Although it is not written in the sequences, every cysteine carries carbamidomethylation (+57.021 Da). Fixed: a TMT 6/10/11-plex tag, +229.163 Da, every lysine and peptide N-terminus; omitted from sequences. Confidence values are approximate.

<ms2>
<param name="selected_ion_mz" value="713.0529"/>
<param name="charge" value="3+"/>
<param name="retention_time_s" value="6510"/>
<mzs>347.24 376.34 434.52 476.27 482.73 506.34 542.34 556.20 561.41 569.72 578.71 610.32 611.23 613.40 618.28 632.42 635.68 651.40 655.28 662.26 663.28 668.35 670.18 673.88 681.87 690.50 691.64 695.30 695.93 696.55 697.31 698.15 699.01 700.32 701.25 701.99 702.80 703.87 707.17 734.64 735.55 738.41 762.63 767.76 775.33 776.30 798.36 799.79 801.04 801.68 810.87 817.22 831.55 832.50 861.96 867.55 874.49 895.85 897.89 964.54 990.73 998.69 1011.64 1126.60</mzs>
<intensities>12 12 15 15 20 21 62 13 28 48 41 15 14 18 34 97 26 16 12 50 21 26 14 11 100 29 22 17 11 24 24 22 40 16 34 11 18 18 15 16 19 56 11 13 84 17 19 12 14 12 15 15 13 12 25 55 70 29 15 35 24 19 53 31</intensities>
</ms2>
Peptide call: ALQPVEMQHVLWETAR
Chance of being right: 99%
Modifications: only the fixed ones | Molecular formula: C93[13C]4H154N25[15N]O26S | Calculated mass: 2136.1353 Da | Matched intensity: 47% | Bond coverage: 9 of 15 | Protein match: Vacuolar protein 8 (PAPYR_2405, A0ABQ8UQA5) | Position in protein: 3921-3936 | Order taken from the database: A1-Q3, P4-V5, M7-Q8, T14-R16
Annotation: 347.24: y3, 476.27: y4, 506.34: y8++, 542.34: b3, 632.42: b9++, 662.26: y5, 663.28: y5 isotope, 681.87: b10++, 700.32: y11++, 707.17: prec-H2O+++, 738.41: b5 or b11++, 775.33: y6, 776.30: y6 isotope, 798.36: y13++, 831.55: b12++, 867.55: b6, 874.49: y7, 1011.64: y8, 1126.60: b8

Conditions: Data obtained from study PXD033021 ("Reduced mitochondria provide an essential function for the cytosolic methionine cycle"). Organism: Paratrimastix pyriformis. Recorded for this sample: material: cells; tmt channels: differential centrifugation subcellular fractions (LOPIT). The protease used was trypsin. MS2 spectra: CID, acquired on Orbitrap Fusion. Fragment tolerance: 0.5 m/z.